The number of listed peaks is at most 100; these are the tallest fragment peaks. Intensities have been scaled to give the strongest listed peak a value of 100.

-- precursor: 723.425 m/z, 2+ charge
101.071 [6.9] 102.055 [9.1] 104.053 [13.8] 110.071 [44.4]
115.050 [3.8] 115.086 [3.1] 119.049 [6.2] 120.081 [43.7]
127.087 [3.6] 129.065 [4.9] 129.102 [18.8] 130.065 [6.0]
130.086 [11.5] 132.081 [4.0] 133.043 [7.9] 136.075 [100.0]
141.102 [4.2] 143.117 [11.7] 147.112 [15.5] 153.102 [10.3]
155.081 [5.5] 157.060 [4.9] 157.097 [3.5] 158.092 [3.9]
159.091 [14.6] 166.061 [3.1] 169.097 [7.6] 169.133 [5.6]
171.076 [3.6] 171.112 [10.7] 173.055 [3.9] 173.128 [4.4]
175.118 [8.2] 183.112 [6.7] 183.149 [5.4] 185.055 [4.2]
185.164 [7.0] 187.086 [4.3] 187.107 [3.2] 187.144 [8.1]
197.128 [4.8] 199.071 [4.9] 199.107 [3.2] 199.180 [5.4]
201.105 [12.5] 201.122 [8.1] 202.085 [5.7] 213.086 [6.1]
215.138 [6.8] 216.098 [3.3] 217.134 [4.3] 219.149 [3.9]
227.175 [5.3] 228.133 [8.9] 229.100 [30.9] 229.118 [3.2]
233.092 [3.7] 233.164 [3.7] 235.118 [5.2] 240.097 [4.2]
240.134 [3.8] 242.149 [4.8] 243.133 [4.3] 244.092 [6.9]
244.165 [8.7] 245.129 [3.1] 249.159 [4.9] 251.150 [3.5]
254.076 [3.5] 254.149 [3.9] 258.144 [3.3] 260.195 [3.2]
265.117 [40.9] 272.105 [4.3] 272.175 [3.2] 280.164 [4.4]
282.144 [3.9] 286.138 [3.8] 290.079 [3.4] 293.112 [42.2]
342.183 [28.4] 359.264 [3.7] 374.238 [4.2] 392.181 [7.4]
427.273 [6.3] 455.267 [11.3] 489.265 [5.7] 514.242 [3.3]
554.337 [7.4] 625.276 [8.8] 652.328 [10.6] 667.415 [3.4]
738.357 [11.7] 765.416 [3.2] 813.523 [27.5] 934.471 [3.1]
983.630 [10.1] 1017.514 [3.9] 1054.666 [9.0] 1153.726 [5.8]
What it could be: {"YEVAGIPMLIVIK": "99%"}
Molecular formula: C69H116N14O17S; Calculated mass: 1444.8364 Da; Cleavages seen: 7 of 12; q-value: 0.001; Measured neutral mass: 1444.835 Da; Residues the ladder does not order: Y1-E2, G5-I6, P7-I10
Annotation: 147.11 y1, 260.20 y2, 359.26 y3, 813.52 y7, 983.63 y9, 1054.67 y10, 1153.73 y11, 293.11 b2, 392.18 b3, 129.10 y1-H2O, 130.09 y1-NH3, 265.12 a2, 228.13 internal-VAG, 242.15 internal-AGI, 342.18 internal-IPM, 455.27 internal-IPML, 554.34 internal-PMLIV, 667.42 internal-PMLIVI, 102.06 E immonium, 104.05 M immonium, 136.08 Y immonium

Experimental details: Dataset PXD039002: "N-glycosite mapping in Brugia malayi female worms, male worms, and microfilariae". This one is from Brugia malayi. Sample details: material: microfilariae; time: microfilariae; treatment: PNGase F deglycosylation in 18O water; extract: total tryptic peptides (no enrichment). Digested with trypsin. The peptide ions were fragmented by HCD; the mass spectrometer was Q Exactive.